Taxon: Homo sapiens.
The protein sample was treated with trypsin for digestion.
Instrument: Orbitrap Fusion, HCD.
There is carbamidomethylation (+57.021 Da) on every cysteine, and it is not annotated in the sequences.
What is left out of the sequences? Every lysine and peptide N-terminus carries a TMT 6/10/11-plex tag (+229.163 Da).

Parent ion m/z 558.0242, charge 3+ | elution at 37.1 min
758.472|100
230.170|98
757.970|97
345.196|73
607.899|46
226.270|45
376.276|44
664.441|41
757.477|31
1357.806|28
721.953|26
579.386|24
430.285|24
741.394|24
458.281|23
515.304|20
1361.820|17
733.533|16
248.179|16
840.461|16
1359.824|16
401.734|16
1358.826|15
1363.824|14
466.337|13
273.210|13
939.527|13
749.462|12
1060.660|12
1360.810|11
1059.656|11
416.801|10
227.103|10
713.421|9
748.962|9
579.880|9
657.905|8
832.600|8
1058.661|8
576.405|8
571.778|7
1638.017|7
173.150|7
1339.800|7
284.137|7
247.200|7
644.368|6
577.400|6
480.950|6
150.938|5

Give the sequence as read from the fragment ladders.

Given a precursor m/z of 558.0242 and a charge of 3+, the neutral mass equals 1671.051 Da.

The y ladder begins at 19.018 (water plus a proton) and is read from the C-terminus:
y1 376.276: +357.258 = K(+229.16)
y2 733.533: +357.257 = K(+229.16)
y3 832.600: +99.067 = V
How far from the last y ion to MH+? 839.46 = unidentified residues

Series: b; read from: N-terminus; start: a proton (1.007):
b1 345.196: +344.189 = D with the terminal +229.16
b2 458.281: +113.085 = L/I
b3 515.304: +57.023 = G
b5 741.394: +226.090 = possibly E + P
b6 840.461: +99.067 = V
b7 939.527: +99.066 = V
Subtract the last b ion from the whole peptide (MH+, less water): 714.52 = a mass that would fit K(+229.16) + K(+229.16)

From these steps alone: DLG(226.090 Da)VVKK. Each L may be isoleucine.

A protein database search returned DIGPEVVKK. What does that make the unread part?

226.090 Da is PE, whose residues add up to 226.095.
Calculated mass 1671.054 Da; observed 1671.051 Da.

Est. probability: 0.99
Peak identities: 376.276 = y1, 733.533 = y2, 832.600 = y3, 416.801 = y3^2, 466.337 = y4^2, 579.386 = y6^2, 607.899 = y7^2, 664.441 = y8^2, 345.196 = b1, 458.281 = b2, 515.304 = b3, 741.394 = b5, 840.461 = b6, 939.527 = b7, 430.285 = a2, 230.170 = whole tag